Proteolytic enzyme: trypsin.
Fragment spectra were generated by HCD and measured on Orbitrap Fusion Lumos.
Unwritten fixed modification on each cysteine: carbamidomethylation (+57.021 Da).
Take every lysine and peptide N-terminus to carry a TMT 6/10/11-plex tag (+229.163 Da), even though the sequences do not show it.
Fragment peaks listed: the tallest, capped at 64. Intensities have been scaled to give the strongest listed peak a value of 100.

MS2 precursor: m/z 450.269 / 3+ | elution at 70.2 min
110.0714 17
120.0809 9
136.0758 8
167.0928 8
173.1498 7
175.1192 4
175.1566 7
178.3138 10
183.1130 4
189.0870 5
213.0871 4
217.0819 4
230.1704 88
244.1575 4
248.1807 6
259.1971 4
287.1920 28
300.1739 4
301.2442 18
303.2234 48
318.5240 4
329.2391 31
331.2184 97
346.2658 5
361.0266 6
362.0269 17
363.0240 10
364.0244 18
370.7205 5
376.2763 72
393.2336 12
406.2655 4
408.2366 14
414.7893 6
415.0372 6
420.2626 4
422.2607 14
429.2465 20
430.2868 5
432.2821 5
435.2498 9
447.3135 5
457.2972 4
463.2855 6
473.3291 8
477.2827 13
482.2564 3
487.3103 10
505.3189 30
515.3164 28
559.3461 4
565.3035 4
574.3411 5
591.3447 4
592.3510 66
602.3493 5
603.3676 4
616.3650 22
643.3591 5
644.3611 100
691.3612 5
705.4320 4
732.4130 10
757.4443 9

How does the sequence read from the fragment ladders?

Given a precursor m/z of 450.269 and a charge of 3+, the neutral mass equals 1347.785 Da.

y series, reading in from the C-terminus, initial value water plus a proton (19.018):
y1 376.2763: +357.2585 = K(+229.16)
y2 505.3189: +129.0426 = E
y3 592.3510: +87.0321 = S
y4 705.4320: +113.0810 = L/I
Step from the final y ion to the whole peptide (MH+): 643.36 = residues not identified by this step

b series (read from the N-terminus; start 1.007, a proton):
b1 329.2391: +328.2318 = V with the terminal +229.16
b2 515.3164: +186.0773 = W
b3 644.3611: +129.0447 = E
b4 757.4443: +113.0832 = L/I
From: last b ion; to: whole peptide (MH+ - H2O); difference: 573.34 = residues not identified by this step

VWEISEK, calculated mass 1347.780 Da, is the peptide that was matched. The ladders do not distinguish L from I.

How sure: 0.99
Interpreted peaks: [(644.3611, "b_3"), (230.1704, "whole tag"), (376.2763, "y_1"), (592.3510, "y_3"), (329.2391, "b_1"), (505.3189, "y_2"), (515.3164, "b_2"), (616.3650, "a_3"), (301.2442, "a_1"), (487.3103, "y_2-H2O"), (757.4443, "b_4"), (574.3411, "y_3-H2O"), (244.1575, "y_2-H2O++"), (705.4320, "y_4")]